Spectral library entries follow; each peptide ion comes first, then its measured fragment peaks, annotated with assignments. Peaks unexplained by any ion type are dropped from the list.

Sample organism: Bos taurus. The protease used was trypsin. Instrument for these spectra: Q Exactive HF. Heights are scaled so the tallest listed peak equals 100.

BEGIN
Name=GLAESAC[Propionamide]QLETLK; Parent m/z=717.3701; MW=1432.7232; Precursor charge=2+
m/z | rel_int | ion
1063.530 | 95 | y(9)
905.484 | 79 | y(7)
260.198 | 51 | y(2)
242.148 | 84 | b(3)
201.087 | 67 | AE internal
171.113 | 100 | b(2)
147.113 | 94 | y(1)
143.117 | 73 | a(2)
130.086 | 42 | y(1)-NH3
129.103 | 73 | y(1)-H2O
END
Reliability: confident, 99%

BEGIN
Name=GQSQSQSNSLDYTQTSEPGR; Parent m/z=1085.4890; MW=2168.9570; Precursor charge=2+
m/z | rel_int | ion
1467.668 | 26 | y(13)
1353.625 | 19 | y(12)
1153.510 | 23 | y(10)
1038.484 | 22 | y(9)
774.370 | 25 | y(7)
646.314 | 29 | y(6)
545.265 | 27 | y(5)
329.192 | 100 | y(3)
186.087 | 19 | b(2)
END
Reliability: confident, 99%